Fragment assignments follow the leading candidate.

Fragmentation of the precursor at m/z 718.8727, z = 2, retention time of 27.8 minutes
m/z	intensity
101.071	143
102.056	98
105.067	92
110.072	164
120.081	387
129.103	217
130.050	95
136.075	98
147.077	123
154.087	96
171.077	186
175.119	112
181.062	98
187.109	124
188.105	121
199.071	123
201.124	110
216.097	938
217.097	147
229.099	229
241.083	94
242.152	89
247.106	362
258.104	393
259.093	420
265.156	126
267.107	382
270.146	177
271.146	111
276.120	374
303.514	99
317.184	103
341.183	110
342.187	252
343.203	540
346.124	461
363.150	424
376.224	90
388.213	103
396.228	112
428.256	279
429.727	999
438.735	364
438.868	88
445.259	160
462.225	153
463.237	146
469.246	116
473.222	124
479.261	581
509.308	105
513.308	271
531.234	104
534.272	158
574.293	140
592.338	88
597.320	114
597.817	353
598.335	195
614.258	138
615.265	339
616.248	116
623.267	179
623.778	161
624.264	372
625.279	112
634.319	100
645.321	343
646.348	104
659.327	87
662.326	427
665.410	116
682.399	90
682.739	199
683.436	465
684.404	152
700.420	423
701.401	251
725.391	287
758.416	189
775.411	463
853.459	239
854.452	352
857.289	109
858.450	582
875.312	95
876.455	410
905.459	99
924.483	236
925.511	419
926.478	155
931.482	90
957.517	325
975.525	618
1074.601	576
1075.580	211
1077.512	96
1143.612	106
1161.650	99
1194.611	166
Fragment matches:
ion	m/z
Imm-Q	101.071
Imm-E	102.056
Imm-H	110.072
y1-H2O	130.050
int(GAI)	242.152
y2-H2O	258.104
y2-NH3	259.093
b2	267.107
y2	276.120
y3-NH3	346.124
y3	363.150
b8²⁺	388.213
int(PVAGA)	396.228
b9-H2O²⁺	429.727
b9²⁺	438.735
y4	462.225
b4	463.237
b10-H2O²⁺	479.261
int(PVAGAI)	509.308
b5	534.272
y6-NH3	645.321
b7	662.326
b8	775.411
b9-H2O	858.450
b9	876.455
b10-H2O	957.517
b10	975.525
b11	1074.601
b12-H2O	1143.612
Peptide call: HEPVAGAITVVSQE
Confidence in the match: very strong
Other candidates: none
Modifications: none
Calculated mass: 1435.7307 Da
Precursor mass error: +0.1 ppm
Explained intensity: 42%
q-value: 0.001
Protein's organism: Homo sapiens
Residues the ladder does not order: H1-E2, P3-V4, G6-A7, Q13-E14

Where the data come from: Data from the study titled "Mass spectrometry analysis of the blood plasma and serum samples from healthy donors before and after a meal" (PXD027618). The sample analysed here came from Homo sapiens. The sample: material: blood serum; clinical group: healthy; extract: endogenous peptides (below 10 kDa ultrafiltrate, C18 desalted). Sample preparation did not include digestion with a protease. Tandem mass spectra were obtained on Q Exactive HF.